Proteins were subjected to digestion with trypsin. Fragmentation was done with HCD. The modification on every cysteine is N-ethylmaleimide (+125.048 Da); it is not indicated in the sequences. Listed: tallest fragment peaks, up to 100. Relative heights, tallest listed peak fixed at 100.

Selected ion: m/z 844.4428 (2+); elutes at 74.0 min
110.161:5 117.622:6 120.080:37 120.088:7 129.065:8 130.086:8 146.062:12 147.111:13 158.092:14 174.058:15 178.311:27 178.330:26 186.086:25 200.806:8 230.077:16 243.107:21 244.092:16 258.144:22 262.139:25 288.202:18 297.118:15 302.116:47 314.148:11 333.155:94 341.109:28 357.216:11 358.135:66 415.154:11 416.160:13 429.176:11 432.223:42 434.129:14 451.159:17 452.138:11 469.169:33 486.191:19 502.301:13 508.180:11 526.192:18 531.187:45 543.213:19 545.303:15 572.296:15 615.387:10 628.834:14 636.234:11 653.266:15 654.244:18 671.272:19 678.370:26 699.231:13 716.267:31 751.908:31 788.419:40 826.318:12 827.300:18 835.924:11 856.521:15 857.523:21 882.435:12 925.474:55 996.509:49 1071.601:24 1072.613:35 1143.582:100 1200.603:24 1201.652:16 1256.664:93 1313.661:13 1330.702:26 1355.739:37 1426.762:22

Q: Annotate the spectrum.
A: y1 (147.111) | y2 (262.139) | y7 (788.419) | y8 (925.474) | y9 (996.509) | y10 (1143.582) | y10^2 (572.296) | y11 (1256.664) | y11^2 (628.834) | y12 (1355.739) | y12^2 (678.370) | y13^2 (751.908) | b2 (186.086) | b3 (333.155) | b4 (432.223) | b5 (545.303) | b12 (1313.661) | b13 (1426.762) | y1-NH3 (130.086) | y3-H2O (357.216) | a2 (158.092) | prec-NH3^2 (835.924) | internal QD (244.092) | F immonium (120.080)

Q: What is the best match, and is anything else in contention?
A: NAFVIFAHGQDLLDK - 0.99
Looks chimeric with: SGIVEESQGALIVDLR, 2+, precursor 843.46. Ions: b3 (258.144) | y2 (288.202) | y4 (502.301) | y5 (615.387) | y8 (856.521)